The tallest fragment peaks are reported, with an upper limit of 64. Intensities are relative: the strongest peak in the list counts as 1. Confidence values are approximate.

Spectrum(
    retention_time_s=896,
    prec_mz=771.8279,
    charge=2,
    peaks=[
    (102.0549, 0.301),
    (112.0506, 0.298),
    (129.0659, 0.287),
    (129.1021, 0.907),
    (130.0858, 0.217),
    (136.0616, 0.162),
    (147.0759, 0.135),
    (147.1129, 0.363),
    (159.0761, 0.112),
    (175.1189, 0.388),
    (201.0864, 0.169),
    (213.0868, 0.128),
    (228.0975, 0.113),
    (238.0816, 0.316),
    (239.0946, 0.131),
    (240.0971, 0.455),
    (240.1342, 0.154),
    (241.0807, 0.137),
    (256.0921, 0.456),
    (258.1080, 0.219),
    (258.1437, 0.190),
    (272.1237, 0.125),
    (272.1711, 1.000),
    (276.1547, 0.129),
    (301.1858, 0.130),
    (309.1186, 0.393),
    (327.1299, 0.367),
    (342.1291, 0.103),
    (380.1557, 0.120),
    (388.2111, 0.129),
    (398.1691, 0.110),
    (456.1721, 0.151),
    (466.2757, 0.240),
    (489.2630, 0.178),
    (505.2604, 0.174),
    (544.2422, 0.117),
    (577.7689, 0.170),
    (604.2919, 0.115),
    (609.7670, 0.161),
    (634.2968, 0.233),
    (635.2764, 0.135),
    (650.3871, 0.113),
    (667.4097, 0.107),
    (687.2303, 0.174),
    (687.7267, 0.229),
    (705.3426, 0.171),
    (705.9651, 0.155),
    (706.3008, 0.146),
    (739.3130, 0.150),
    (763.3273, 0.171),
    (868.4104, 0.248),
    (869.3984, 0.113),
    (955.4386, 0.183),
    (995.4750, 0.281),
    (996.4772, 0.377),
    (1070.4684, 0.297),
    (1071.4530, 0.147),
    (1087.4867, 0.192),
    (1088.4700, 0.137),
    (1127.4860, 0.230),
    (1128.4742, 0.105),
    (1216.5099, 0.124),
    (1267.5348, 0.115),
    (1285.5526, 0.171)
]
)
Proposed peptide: EQGTGN(+0.98)SYTDTSGPK (near certain, 99%)
Modified residues: deamidation on N6
Calculated mass: 1541.6482 Da
Explained intensity: 35%
Bonds covered: 10 of 14
Source protein: AF4/FMR2 family member 4 (AFF4, Q9UHB7)
Position in protein: 508-522
Peaks accounted for: a1 (102.05), y1-H2O (129.10), y1-NH3 (130.09), y1 (147.11), b2-H2O (240.10), b2-NH3 (241.08), b2 (258.11), y3 (301.19), b4-H2O (398.17), b5-NH3 (456.17), y5 (489.26), y6 (604.29), y7 (705.34), prec-NH3^2 (763.33), y8 (868.41), y9 (955.44), y10 (1070.47), y11 (1127.49), y13-H2O (1267.53), y13 (1285.55)

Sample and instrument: The sample is from Homo sapiens. Conditions of this sample: run type: fraction series; strain: HCCLM3; material: cells; health: hepatocellular carcinoma; method: Q Exactive, data-dependent LC-MS/MS. Ions fragmented via HCD.